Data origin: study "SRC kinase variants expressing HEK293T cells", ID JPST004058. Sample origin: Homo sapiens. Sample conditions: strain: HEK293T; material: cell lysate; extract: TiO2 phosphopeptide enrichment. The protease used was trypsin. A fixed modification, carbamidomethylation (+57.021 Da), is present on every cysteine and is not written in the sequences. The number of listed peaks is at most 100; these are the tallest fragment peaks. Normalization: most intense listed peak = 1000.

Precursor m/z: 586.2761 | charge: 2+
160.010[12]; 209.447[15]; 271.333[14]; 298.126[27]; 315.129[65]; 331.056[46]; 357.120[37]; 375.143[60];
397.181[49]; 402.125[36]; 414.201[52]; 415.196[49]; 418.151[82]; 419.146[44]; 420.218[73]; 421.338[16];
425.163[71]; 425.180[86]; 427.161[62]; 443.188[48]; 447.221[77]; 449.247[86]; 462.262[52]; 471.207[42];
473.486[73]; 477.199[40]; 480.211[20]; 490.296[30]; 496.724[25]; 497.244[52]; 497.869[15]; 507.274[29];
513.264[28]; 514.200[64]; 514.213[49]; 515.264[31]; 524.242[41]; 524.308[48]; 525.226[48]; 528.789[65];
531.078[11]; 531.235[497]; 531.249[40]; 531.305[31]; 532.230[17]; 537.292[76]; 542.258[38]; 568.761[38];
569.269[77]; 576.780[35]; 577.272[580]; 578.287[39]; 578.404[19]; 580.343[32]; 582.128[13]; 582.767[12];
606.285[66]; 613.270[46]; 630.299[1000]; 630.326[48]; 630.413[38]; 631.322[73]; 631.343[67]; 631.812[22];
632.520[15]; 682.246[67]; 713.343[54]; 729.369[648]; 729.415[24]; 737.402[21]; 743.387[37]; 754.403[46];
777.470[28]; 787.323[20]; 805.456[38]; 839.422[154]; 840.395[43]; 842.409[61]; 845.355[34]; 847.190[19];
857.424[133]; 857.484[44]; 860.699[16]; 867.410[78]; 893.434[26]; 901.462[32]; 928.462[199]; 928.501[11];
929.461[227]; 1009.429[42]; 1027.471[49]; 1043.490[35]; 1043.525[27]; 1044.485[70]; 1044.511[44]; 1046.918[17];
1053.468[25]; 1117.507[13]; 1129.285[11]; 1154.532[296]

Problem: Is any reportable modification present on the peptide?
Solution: Yes. To be listed: phosphorylation on Y8.

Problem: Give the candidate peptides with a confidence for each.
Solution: QDAQVVLY(+79.97)R
Assignment confidence: 99%
Could also be: none close

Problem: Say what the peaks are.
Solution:
* 418.151 = y2
* 531.235 = y3
* 630.299 = y4
* 729.369 = y5
* 857.424 = y6
* 928.462 = y7
* 1043.490 = y8
* 315.129 = b3
* 443.188 = b4
* 542.258 = b5
* 754.403 = b7
* 514.200 = y3-NH3
* 613.270 = y4-NH3
* 840.395 = y6-NH3
* 425.180 = b4-H2O
* 524.242 = b5-H2O
* 525.226 = b5-NH3
* 415.196 = a4
* 537.292 = precursor-H3PO4²⁺
* 577.272 = precursor-H2O²⁺
* 357.120 = internal LY(+79.97)
* 414.201 = internal DAQV
* 929.461 = y7 13C

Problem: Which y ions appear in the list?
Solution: y2, y3, y4, y5, y6, y7 and y8.

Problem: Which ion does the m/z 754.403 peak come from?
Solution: The signal at m/z 754.403 corresponds to b7, namely the first 7 residues (QDAQVVL), charge 1+.

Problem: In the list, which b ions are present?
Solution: b3, b4, b5 and b7.

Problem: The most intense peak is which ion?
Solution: The ion y4 gives the peak at m/z 630.299; it corresponds to the last 4 residues (VLYR), charge 1+.